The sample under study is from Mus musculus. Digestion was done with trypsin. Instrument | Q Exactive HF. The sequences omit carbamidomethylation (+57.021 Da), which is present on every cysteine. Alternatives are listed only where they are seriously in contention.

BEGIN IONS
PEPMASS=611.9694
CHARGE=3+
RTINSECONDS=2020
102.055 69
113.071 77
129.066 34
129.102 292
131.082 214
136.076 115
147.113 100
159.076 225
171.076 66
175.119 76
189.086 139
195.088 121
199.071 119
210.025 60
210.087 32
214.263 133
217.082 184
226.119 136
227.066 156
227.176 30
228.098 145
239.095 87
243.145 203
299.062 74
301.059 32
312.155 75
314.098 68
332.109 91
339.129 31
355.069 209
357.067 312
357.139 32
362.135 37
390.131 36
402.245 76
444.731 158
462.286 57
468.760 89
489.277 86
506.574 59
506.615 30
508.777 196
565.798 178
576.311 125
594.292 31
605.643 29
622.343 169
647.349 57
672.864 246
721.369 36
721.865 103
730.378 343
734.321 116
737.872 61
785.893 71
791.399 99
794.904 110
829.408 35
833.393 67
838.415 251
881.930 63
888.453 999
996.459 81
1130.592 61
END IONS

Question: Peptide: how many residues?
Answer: Number of residues: 19.

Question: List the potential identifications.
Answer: ASSEDTLNKPGSASSGVAR (99%)

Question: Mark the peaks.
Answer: 175.119: y1, 402.245: y4, 489.277: y5, 576.311: y6, 647.349: y7, 791.399: y9, 888.453: y10, 444.731: y10 2+, 508.777: y11 2+, 1130.592: y12, 565.798: y12 2+, 622.343: y13 2+, 672.864: y14 2+, 730.378: y15 2+, 794.904: y16 2+, 838.415: y17 2+, 881.930: y18 2+, 159.076: b2, 721.369: y15-H2O 2+, 721.865: y15-NH3 2+, 785.893: y16-H2O 2+, 829.408: y17-H2O 2+, 228.098: b3-H2O, 357.139: b4-H2O, 131.082: a2, 189.086: internal SE-CO, 199.071: internal SE-H2O, 217.082: internal SE, 243.145: internal NK, 314.098: internal SED-H2O, 332.109: internal SED, 102.055: imm(E)

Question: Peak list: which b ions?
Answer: b2.

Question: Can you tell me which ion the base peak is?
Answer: The signal at m/z 888.453 corresponds to y10, namely the last 10 residues (PGSASSGVAR), charge 1+.

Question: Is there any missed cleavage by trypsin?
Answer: No missed cleavages.

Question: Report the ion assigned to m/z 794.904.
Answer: m/z 794.904 is y16 2+: the last 16 residues (EDTLNKPGSASSGVAR), charge 2+.